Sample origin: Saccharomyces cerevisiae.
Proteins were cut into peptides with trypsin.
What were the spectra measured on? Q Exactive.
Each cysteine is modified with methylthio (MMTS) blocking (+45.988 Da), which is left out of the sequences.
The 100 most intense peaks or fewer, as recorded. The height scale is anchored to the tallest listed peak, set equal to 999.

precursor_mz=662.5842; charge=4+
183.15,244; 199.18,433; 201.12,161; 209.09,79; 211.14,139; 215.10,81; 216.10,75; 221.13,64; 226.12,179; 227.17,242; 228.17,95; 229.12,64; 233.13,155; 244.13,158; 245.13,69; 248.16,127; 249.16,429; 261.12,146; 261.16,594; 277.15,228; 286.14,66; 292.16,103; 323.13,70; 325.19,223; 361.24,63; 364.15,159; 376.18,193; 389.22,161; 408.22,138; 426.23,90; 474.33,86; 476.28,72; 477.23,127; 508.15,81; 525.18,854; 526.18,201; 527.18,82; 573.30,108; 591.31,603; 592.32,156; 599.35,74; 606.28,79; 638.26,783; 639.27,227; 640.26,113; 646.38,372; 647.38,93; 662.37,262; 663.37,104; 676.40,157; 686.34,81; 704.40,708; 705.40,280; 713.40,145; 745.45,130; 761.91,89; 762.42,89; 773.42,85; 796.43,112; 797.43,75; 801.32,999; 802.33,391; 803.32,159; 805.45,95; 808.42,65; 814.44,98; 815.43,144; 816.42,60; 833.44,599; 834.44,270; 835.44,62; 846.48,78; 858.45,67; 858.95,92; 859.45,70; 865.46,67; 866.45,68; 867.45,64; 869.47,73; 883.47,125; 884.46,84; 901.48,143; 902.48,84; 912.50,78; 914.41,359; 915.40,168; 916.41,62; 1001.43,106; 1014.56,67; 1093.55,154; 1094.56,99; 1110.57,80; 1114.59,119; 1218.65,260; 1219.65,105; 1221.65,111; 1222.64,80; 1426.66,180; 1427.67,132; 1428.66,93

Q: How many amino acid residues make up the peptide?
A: Its length is 22 residues.

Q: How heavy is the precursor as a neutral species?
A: Evaluating 4 × (m/z − 1.00728) gives 2646.308 Da.

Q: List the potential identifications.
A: KVTFDIEPYKPINTSLYLCDNK 0.99

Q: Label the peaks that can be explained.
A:
201.12 internal VT
211.14 b2-NH3
216.10 internal NT
228.17 b2
229.12 internal DI
233.13 internal PY-CO
244.13 y2-NH3
249.16 internal LY-CO
261.12 internal PY
261.16 y2
277.15 internal LY
292.16 internal YK
325.19 internal PIN
364.15 internal TFD
376.18 y3
389.22 internal PYK
426.23 internal PINT
476.28 b4
477.23 internal TFDI
508.15 y4-NH3
525.18 y4
526.18 y4 isotope
573.30 b5-H2O
591.31 b5
592.32 b5 isotope
599.35 internal PYKPI
638.26 y5
639.27 y5 isotope
676.40 a6
686.34 y17^3+
704.40 b6
705.40 b6 isotope
713.40 internal PYKPIN
773.42 b13^2+
801.32 y6
802.33 y6 isotope
815.43 b7-H2O
833.44 b7
834.44 b7 isotope
835.44 b7 2nd isotope
858.45 b15-H2O^2+
858.95 b15-NH3^2+
859.45 b15-NH3^2+ isotope
914.41 y7
915.40 y7 isotope
916.41 y7 2nd isotope
1093.55 b9
1094.56 b9 isotope
1221.65 b10
1222.64 b10 isotope
1426.66 y12
1427.67 y12 isotope
1428.66 y12 2nd isotope

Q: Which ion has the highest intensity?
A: At m/z 801.32 the ion is y6, which denotes the last 6 residues (YLCDNK), charge 1+.

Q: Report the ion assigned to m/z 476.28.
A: m/z 476.28, ion b4, the first 4 residues (KVTF), charge 1+.

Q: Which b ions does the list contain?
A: b2, b4, b5, b6, b7, b9, b10 and b13.

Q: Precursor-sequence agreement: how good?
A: Against the calculated m/z of 662.5841, the error is +0.1 ppm.